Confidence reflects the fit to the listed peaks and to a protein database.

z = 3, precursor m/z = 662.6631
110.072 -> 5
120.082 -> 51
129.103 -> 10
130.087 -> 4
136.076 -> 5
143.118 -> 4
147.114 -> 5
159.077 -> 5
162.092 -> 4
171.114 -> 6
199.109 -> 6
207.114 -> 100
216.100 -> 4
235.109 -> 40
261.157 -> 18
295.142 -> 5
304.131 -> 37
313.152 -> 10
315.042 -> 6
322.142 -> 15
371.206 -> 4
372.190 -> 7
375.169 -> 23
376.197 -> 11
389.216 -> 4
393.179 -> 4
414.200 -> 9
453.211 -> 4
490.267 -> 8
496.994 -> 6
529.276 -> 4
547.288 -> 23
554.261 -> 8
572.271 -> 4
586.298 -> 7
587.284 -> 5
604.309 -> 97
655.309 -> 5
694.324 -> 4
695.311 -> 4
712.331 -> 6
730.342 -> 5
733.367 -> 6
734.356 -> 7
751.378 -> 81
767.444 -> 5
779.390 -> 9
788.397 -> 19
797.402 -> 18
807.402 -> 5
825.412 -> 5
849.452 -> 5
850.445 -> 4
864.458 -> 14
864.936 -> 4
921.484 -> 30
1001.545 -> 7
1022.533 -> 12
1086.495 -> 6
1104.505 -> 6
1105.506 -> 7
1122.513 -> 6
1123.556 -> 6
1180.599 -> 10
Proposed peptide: SFSAPTNTGTTGLFGGTQNK (high)
Elemental formula: C85H132N24O31; Calculated mass: 1984.9490 Da; Mass error: +9.3 ppm; Explained intensity: 85%; Protein match: Nucleoporin p54 (NUP54, Q7Z3B4); Observed mass: 1984.967 Da
Peak assignments:
110.072 -> 5 = unknown
120.082 -> 51 = imm. F
129.103 -> 10 = y1-H2O
130.087 -> 4 = y1-NH3
136.076 -> 5 = unknown
143.118 -> 4 = GL-CO internal
147.114 -> 5 = y1
159.077 -> 5 = SA internal
162.092 -> 4 = unknown
171.114 -> 6 = GL internal
199.109 -> 6 = PT internal
207.114 -> 100 = a2
216.100 -> 4 = TN internal
235.109 -> 40 = b2
261.157 -> 18 = y2
295.142 -> 5 = PTN-H2O internal
304.131 -> 37 = b3-H2O
313.152 -> 10 = PTN internal
315.042 -> 6 = unknown
322.142 -> 15 = b3
371.206 -> 4 = y3-H2O
372.190 -> 7 = y3-NH3
375.169 -> 23 = b4-H2O
376.197 -> 11 = unknown
389.216 -> 4 = y3
393.179 -> 4 = b4
414.200 -> 9 = PTNT internal
453.211 -> 4 = unknown
490.267 -> 8 = y4
496.994 -> 6 = unknown
529.276 -> 4 = y5-H2O
547.288 -> 23 = y5
554.261 -> 8 = unknown
572.271 -> 4 = PTNTGT internal
586.298 -> 7 = y6-H2O
587.284 -> 5 = y6-NH3
604.309 -> 97 = y6
655.309 -> 5 = unknown
694.324 -> 4 = unknown
695.311 -> 4 = unknown
712.331 -> 6 = unknown
730.342 -> 5 = unknown
733.367 -> 6 = y7-H2O
734.356 -> 7 = y7-NH3
751.378 -> 81 = y7
767.444 -> 5 = unknown
779.390 -> 9 = unknown
788.397 -> 19 = y16-H2O++
797.402 -> 18 = y16++
807.402 -> 5 = unknown
825.412 -> 5 = unknown
849.452 -> 5 = unknown
850.445 -> 4 = unknown
864.458 -> 14 = y8
864.936 -> 4 = unknown
921.484 -> 30 = y9
1001.545 -> 7 = unknown
1022.533 -> 12 = y10
1086.495 -> 6 = unknown
1104.505 -> 6 = b12-H2O
1105.506 -> 7 = b12-H2O isotope
1122.513 -> 6 = b12
1123.556 -> 6 = unknown
1180.599 -> 10 = y12

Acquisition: Sample source (organism): Homo sapiens. Peptide fragmentation: HCD.